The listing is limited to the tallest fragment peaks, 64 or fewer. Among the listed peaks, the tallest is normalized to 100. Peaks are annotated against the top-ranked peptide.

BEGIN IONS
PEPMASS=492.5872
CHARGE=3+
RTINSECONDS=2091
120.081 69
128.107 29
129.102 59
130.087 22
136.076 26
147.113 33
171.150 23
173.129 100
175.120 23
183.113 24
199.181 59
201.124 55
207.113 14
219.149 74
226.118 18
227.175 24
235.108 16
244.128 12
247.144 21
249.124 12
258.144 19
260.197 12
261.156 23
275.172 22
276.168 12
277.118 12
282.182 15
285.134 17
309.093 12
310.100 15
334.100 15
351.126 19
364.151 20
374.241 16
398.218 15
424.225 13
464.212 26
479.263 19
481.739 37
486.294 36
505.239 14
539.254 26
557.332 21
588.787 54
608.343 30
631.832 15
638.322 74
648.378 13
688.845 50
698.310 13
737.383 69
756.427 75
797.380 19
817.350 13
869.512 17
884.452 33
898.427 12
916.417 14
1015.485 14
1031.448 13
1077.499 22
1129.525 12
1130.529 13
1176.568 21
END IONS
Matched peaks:
147.113 y1
261.156 y2
479.263 y4
424.225 y7^2
481.739 y8^2
1077.499 y9
539.254 y9^2
1176.568 y10
588.787 y10^2
638.322 y11^2
688.845 y12^2
201.124 b2
129.102 y1-18
130.087 y1-17
244.128 y2-17
183.113 b2-18
282.182 b3-18
173.129 a2
120.081 F immonium
Leading candidate: VTVVDDRPDFANK
Chance of being right: 0.99
Modified residues: none; Calculated monoisotopic mass: 1474.7416 Da; Precursor error: -1.2 ppm; Backbone bonds with an ion: 9 of 12; Observed mass: 1474.740 Da; Residues whose order the peaks leave open: R7-D9, F10-A11
Another precursor seems to contribute: VFEAYVQK, 2+, precursor 492.26. Ions: b2 247.144, y2 275.172, y3 374.241, y5 608.343, y6 737.383, y7 884.452

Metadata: The sample was prepared from Moorella thermoacetica ATCC 39073. Sample details: strain: ATCC 39073. The proteins had been digested by trypsin. Spectra were acquired by HCD fragmentation; the instrument was Orbitrap Fusion Lumos.